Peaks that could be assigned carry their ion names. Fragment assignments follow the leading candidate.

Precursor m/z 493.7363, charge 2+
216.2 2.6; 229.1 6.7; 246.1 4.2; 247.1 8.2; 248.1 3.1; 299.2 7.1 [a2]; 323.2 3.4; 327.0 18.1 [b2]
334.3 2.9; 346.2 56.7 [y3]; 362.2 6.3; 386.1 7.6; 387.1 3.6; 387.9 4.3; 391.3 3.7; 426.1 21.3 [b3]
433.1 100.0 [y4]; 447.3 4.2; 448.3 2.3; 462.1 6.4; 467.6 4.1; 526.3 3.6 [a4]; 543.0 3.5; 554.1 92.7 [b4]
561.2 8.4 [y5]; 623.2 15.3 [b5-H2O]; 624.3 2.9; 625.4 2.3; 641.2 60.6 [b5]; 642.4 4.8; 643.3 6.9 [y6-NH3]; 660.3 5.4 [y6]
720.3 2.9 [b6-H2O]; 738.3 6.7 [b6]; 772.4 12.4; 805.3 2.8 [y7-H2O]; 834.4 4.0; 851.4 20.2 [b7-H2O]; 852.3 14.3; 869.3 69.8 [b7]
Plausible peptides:
1. YYVQSPMV (secure)
Modifications: none; Elemental formula: C46H67N9O13S; Mass error: +0.1 ppm; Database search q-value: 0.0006; Source protein: Putative aminopeptidase YhfE (yhfE, O07603); Taxon: Bacillus subtilis; Observed mass: 985.458 Da; Specificity: one end was not made by the enzyme

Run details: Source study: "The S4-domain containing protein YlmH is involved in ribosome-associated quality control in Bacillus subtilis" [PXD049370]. The sample was sourced from Bacillus subtilis subsp. subtilis str. 168. Recorded for this sample: strain: 168; material: cells; medium: LB; extract: anti-FLAG affinity pull-down, in-gel tryptic digest. Protease: trypsin. The mass spectrometer used for acquisition was Q Exactive Plus. The fragment scans are low resolution (about ±0.5 m/z).